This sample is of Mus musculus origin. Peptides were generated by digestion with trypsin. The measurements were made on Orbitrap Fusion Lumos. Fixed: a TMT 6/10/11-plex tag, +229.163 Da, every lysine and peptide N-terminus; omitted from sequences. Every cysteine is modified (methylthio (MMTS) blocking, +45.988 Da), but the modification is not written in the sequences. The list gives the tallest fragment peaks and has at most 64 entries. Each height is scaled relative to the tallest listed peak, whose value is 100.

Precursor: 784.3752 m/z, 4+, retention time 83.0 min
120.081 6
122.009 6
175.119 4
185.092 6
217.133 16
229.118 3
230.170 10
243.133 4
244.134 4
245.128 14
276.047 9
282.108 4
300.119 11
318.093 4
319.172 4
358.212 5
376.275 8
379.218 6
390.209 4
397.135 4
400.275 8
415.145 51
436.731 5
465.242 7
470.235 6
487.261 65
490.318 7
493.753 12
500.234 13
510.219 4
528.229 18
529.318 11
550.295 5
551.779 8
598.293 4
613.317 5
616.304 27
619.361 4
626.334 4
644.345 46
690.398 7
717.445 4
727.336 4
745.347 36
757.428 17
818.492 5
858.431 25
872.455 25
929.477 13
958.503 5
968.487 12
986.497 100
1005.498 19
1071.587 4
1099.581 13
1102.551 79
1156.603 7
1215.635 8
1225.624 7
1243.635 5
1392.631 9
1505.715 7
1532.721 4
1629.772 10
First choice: GLEDLDGGLGSCLPSDDLPFLEEPASGR
Match confidence: confident, 99%
PTMs: only the fixed ones
Calculated mass: 3133.4787 Da
Share of listed intensity explained: 87%
Bond coverage: 23 of 27
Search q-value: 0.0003
Precursor neutral mass: 3133.472 Da
Fragment assignments:
120.081 6 imm. F
122.009 6 n/a
175.119 4 y1+
185.092 6 internal PS
217.133 16 internal PF-CO
229.118 3 internal DL
230.170 10 intact tag
243.133 4 internal LE
244.134 4 y5++
245.128 14 internal PF
276.047 9 n/a
282.108 4 internal PSD-H2O
300.119 11 internal PSD
318.093 4 internal SDD
319.172 4 y3+
358.212 5 internal LPF
376.275 8 n/a
379.218 6 n/a
390.209 4 y4+
397.135 4 n/a
400.275 8 b2+
415.145 51 internal PSDD
436.731 5 n/a
465.242 7 n/a
470.235 6 y5-NH3+
487.261 65 y5+
490.318 7 n/a
493.753 12 n/a
500.234 13 n/a
510.219 4 n/a
528.229 18 internal PSDDL
529.318 11 b3+
550.295 5 n/a
551.779 8 y10++
598.293 4 y6-H2O+
613.317 5 n/a
616.304 27 y6+
619.361 4 n/a
626.334 4 b4-H2O+
644.345 46 b4+
690.398 7 n/a
717.445 4 n/a
727.336 4 y7-H2O+
745.347 36 y7+
757.428 17 b5+
818.492 5 n/a
858.431 25 y8+
872.455 25 b6+
929.477 13 b7+
958.503 5 a8+
968.487 12 b8-H2O+
986.497 100 b8+
1005.498 19 y9+
1071.587 4 a9+
1099.581 13 b9+
1102.551 79 y10+
1156.603 7 b10+
1215.635 8 y11+
1225.624 7 b11-H2O+
1243.635 5 b11+
1392.631 9 b12+
1505.715 7 b13+
1532.721 4 y14+
1629.772 10 y15+